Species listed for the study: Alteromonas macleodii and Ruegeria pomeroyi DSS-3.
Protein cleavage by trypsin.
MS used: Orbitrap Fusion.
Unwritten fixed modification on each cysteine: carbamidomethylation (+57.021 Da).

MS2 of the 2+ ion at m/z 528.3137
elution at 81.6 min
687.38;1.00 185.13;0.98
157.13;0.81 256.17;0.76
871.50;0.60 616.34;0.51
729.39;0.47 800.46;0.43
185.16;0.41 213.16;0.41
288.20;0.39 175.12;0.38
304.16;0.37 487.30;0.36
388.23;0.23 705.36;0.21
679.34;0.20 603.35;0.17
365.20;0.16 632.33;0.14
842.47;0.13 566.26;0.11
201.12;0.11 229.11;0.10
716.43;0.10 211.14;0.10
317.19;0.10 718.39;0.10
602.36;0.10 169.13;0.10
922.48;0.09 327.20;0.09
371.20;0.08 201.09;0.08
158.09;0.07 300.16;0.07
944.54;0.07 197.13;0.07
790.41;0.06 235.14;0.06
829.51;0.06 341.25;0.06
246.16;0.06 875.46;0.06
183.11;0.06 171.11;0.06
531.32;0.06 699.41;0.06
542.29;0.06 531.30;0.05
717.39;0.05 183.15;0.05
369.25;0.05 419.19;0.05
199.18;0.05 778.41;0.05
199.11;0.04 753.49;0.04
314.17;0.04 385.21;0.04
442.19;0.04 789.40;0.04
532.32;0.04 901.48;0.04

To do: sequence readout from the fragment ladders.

The neutral mass of the precursor (m/z 528.3137, 2+) is 1054.613 Da.

y ladder from the C-terminus, baseline water + proton = 19.018:
y1 175.12: +156.10 = R
y2 246.16: +71.04 = A
y3 317.19: +71.03 = A
y4 388.23: +71.04 = A
y5 487.30: +99.07 = V
y6 616.34: +129.04 = E
y7 687.38: +71.04 = A
y8 800.46: +113.08 = L/I
y9 871.50: +71.04 = A
MH+ exceeds the last y ion by 184.12, corresponding to perhaps A + L/I (order unknown)

b series from the N-terminal end, starting value H+ (1.007):
b2 185.13: +184.12 = perhaps A + L/I (order unknown)
b3 256.17: +71.04 = A
b4 369.25: +113.08 = L/I

So far the sequence reads <gap 184.12>ALAEVAAAR, with masses in place of the unread parts. Leu and Ile weigh the same, so both are written L.

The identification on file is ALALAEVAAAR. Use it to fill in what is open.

184.12 Da is AL, whose residues add up to 184.121.
Whole peptide: calculated 1054.613 Da, measured 1054.613.

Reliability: 0.99
Ions assigned: a2 157.13 | y1-NH3 158.09 | int(VA) 171.11 | y1 175.12 | b2 185.13 | int(AE) 201.09 | y2 246.16 | b3 256.17 | y6-NH3++ 300.16 | int(LAE) 314.17 | y3 317.19 | a4 341.25 | b4 369.25 | int(ALAE) 385.21 | y4 388.23 | y5 487.30 | y6 616.34 | y7 687.38 | y8 800.46 | y9 871.50